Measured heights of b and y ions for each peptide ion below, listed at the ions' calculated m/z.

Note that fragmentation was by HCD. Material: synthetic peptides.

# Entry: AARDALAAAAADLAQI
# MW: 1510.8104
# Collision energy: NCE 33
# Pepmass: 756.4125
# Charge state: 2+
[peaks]
(132.10 0.03) "y1"
(143.08 0.06) "b2"
(260.16 0.30) "y2"
(299.18 0.02) "b3"
(331.20 0.09) "y3"
(370.71 0.28) "b8 2+"
(406.22 0.78) "b9 2+"
(414.21 0.03) "b4"
(441.74 0.66) "b10 2+"
(477.26 0.21) "b11 2+"
(485.25 0.05) "b5"
(534.78 0.43) "b12 2+"
(591.32 0.05) "b13 2+"
(598.33 0.14) "b6"
(626.84 0.01) "b14 2+"
(669.37 0.24) "b7"
(740.40 0.38) "b8"
(811.44 0.42) "b9"
(882.48 0.21) "b10"
(953.52 0.15) "b11"
(1068.54 1.00) "b12"
(1181.63 0.23) "b13"
(1252.66 0.44) "b14"
(1380.72 0.02) "b15"

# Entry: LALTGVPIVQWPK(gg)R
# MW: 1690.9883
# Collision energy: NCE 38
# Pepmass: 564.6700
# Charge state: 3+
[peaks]
(175.12 0.20) "y1"
(185.13 0.38) "b2"
(257.66 0.08) "y3 2+"
(298.21 0.04) "b3"
(350.70 0.02) "y4 2+"
(399.26 0.03) "b4"
(417.26 0.05) "y2"
(456.28 0.05) "b5"
(464.26 0.01) "y6 2+"
(514.31 1.00) "y3"
(555.35 0.15) "b6"
(569.33 0.16) "y8 2+"
(652.40 0.05) "b7"
(700.39 0.64) "y4"
(765.49 0.03) "b8"
(828.45 0.51) "y5"
(927.52 0.41) "y6"
(1040.60 0.08) "y7"
(1137.65 0.50) "y8"
(1293.74 0.02) "y10"

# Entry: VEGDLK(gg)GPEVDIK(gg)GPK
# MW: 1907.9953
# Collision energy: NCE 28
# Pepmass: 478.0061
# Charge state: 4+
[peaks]
(147.11 0.09) "y1"
(229.12 0.85) "b2"
(244.17 0.21) "y2"
(286.14 0.11) "b3"
(301.19 1.00) "y3"
(328.71 0.13) "y5 2+"
(366.20 0.09) "y9 3+"
(378.70 0.11) "b6 2+"
(385.21 0.06) "y10 3+"
(386.22 0.12) "y6 2+"
(401.17 0.24) "b4"
(435.76 0.11) "y7 2+"
(514.25 0.20) "b5"
(541.96 0.09) "y13 3+"
(543.32 0.81) "y4"
(548.80 0.70) "y9 2+"
(560.97 0.11) "y14 3+"
(577.31 0.82) "y10 2+"
(627.30 0.13) "b11 2+"
(656.41 0.35) "y5"
(698.38 0.34) "y11 2+"
(754.93 0.06) "y12 2+"
(756.39 0.14) "b6"
(771.44 0.94) "y6"
(870.50 0.41) "y7"
(910.46 0.05) "b8"
(999.55 0.18) "y8"
(1096.60 0.08) "y9"
(1138.57 0.05) "b10"
(1153.62 0.07) "y10"
(1253.60 0.05) "b11"

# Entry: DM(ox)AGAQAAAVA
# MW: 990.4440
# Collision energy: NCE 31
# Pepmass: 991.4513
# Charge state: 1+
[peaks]
(263.07 0.13) "b2"
(334.11 0.20) "b3"
(391.13 0.35) "b4"
(462.17 0.57) "b5"
(590.22 0.69) "b6"
(661.26 0.99) "b7"
(732.30 1.00) "b8"
(803.34 0.64) "b9"
(902.40 0.15) "b10"

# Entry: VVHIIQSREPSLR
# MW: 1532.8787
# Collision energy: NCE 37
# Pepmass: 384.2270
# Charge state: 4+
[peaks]
(175.12 0.58) "y1"
(236.65 0.03) "y4 2+"
(288.20 0.09) "y2"
(336.20 0.68) "b3"
(375.24 0.12) "y3"
(379.22 0.04) "y6 2+"
(422.74 0.27) "y7 2+"
(445.92 0.23) "y11 3+"
(449.29 0.11) "b4"
(472.29 0.65) "y4"
(486.76 0.35) "y8 2+"
(543.31 0.76) "y9 2+"
(599.85 1.00) "y10 2+"
(601.33 0.14) "y5"

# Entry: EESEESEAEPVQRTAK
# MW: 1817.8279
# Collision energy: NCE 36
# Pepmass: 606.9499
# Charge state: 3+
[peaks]
(147.11 0.06) "y1"
(218.15 0.01) "y2"
(259.09 0.11) "b2"
(346.12 0.12) "b3"
(400.24 0.30) "y7 2+"
(464.76 0.02) "y8 2+"
(475.17 0.02) "b4"
(475.30 0.05) "y4"
(500.28 0.09) "y9 2+"
(564.80 0.06) "y10 2+"
(603.36 0.14) "y5"
(608.32 0.18) "y11 2+"
(672.84 0.11) "y12 2+"
(702.43 0.08) "y6"
(737.36 0.06) "y13 2+"
(780.88 0.11) "y14 2+"
(799.48 1.00) "y7"
(928.52 0.14) "y8"
(999.56 0.15) "y9"
(1128.60 0.05) "y10"
(1215.63 0.05) "y11"

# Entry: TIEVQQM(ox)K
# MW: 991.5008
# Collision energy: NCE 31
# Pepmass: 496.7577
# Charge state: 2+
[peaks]
(215.14 0.44) "b2"
(275.64 0.02) "y4 2+"
(294.15 0.12) "y2"
(344.18 0.15) "b3"
(422.21 0.09) "y3"
(443.25 0.03) "b4"
(446.23 0.02) "y7 2+"
(550.27 0.16) "y4"
(649.33 0.34) "y5"
(778.38 1.00) "y6"
(891.46 0.02) "y7"

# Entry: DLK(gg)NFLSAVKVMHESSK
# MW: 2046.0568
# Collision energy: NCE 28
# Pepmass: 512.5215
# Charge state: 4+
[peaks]
(147.11 0.03) "y1"
(229.12 0.04) "b2"
(321.18 0.03) "y3"
(372.53 0.03) "y10 3+"
(401.54 0.08) "y11 3+"
(439.24 0.03) "y12 3+"
(450.22 0.03) "y4"
(471.26 0.05) "b3"
(473.24 0.04) "y8 2+"
(522.78 0.10) "y9 2+"
(526.28 0.02) "y14 3+"
(558.30 0.14) "y10 2+"
(585.30 0.03) "b4"
(587.28 0.03) "y5"
(601.81 1.00) "y11 2+"
(606.99 0.18) "y15 3+"
(658.36 0.20) "y12 2+"
(718.32 0.05) "y6"
(731.89 0.04) "y13 2+"
(732.37 0.19) "b5"
(788.91 0.03) "y14 2+"
(817.39 0.07) "y7"
(845.45 0.02) "b6"
(945.48 0.03) "y8"

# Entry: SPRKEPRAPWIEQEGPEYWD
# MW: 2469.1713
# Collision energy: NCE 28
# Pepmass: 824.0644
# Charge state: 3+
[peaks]
(134.04 0.01) "y1"
(320.12 0.25) "y2"
(483.19 0.06) "y3"
(598.33 0.04) "b5"
(603.33 0.03) "b10 2+"
(659.87 0.11) "b11 2+"
(709.28 0.03) "y5"
(724.39 0.14) "b12 2+"
(766.30 0.02) "y6"
(788.42 0.14) "b13 2+"
(852.94 0.31) "b14 2+"
(881.46 0.39) "b15 2+"
(929.98 0.02) "b16 2+"
(994.50 1.00) "b17 2+"
(1076.03 0.97) "b18 2+"

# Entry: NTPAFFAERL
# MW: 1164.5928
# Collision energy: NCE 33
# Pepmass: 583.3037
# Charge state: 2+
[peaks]
(216.10 0.14) "b2"
(288.20 0.05) "y2"
(417.25 0.04) "y3"
(475.76 0.26) "y8 2+"
(488.28 0.18) "y4"
(526.28 0.02) "y9 2+"
(635.35 0.37) "y5"
(782.42 0.60) "y6"
(853.46 0.43) "y7"
(950.51 1.00) "y8"

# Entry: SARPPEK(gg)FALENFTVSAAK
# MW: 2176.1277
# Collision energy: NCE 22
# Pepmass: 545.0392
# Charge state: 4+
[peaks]
(147.11 0.04) "y1"
(159.08 0.06) "b2"
(188.61 0.02) "y4 2+"
(218.15 0.05) "y2"
(238.15 0.06) "y5 2+"
(288.67 0.07) "y6 2+"
(289.19 0.07) "y3"
(315.18 0.23) "b3"
(319.67 0.05) "b6 2+"
(362.21 0.09) "y7 2+"
(376.22 0.49) "y4"
(404.56 0.02) "b10 3+"
(412.23 0.03) "b4"
(419.23 0.06) "y8 2+"
(440.74 0.15) "b7 2+"
(447.57 0.03) "b11 3+"
(475.29 0.78) "y5"
(483.75 0.02) "y9 2+"
(485.58 0.11) "b12 3+"
(509.28 0.02) "b5"
(514.27 0.15) "b8 2+"
(534.61 0.07) "b13 3+"
(540.29 0.11) "y10 2+"
(549.79 0.13) "b9 2+"
(556.96 0.03) "y14 3+"
(568.29 0.13) "b14 3+"
(576.34 1.00) "y6"
(589.31 0.03) "y15 3+"
(606.33 0.18) "b10 2+"
(630.32 0.03) "b16 3+"
(638.33 0.12) "b6"
(649.34 0.07) "y12 2+"
(670.85 0.28) "b11 2+"
(673.69 0.05) "y17 3+"
(697.37 0.05) "y18 3+"
(723.40 0.21) "y7"
(727.87 0.76) "b12 2+"
(770.41 0.06) "y13 2+"
(801.41 0.36) "b13 2+"
(834.93 0.06) "y14 2+"
(837.45 0.12) "y8"
(851.93 0.10) "b14 2+"
(880.46 0.04) "b7"
(966.49 0.03) "y9"
(1027.53 0.02) "b8"

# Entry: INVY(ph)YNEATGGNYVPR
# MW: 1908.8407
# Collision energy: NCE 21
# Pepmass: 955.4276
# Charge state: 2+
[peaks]
(175.12 0.03) "y1"
(228.13 0.19) "b2"
(272.17 1.00) "y2"
(327.20 0.13) "b3"
(371.24 0.23) "y3"
(534.30 0.08) "y4"
(570.23 0.26) "b4"
(648.35 0.04) "y5"
(705.37 0.07) "y6"
(733.30 0.15) "b5"
(762.39 0.39) "y7"
(792.33 0.03) "y13 2+"
(841.86 0.26) "y14 2+"
(847.34 0.09) "b6"
(863.44 0.36) "y8"
(898.89 0.07) "y15 2+"
(934.47 0.35) "y9"
(976.38 0.19) "b7"
(1047.42 0.17) "b8"
(1063.52 0.14) "y10"
(1148.47 0.10) "b9"
(1177.56 0.26) "y11"
(1205.49 0.03) "b10"
(1262.51 0.02) "b11"
(1340.62 0.25) "y12"
(1376.55 0.04) "b12"
(1539.62 0.08) "b13"
(1583.65 0.15) "y13"
(1638.68 0.22) "b14"
(1682.72 0.03) "y14"

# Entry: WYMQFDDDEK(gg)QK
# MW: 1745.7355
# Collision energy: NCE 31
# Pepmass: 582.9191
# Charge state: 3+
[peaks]
(147.11 0.51) "y1"
(259.16 0.04) "y3 2+"
(275.17 0.36) "y2"
(350.15 0.87) "b2"
(381.19 0.08) "y5 2+"
(438.71 0.10) "y6 2+"
(481.19 0.36) "b3"
(496.22 0.09) "y7 2+"
(517.31 0.92) "y3"
(569.75 0.18) "y8 2+"
(609.25 0.33) "b4"
(633.78 0.12) "y9 2+"
(646.35 0.59) "y4"
(699.30 0.29) "y10 2+"
(761.38 0.62) "y5"
(780.84 0.15) "y11 2+"
(876.41 0.96) "y6"
(991.43 0.95) "y7"
(1138.50 1.00) "y8"
(1266.56 0.12) "y9"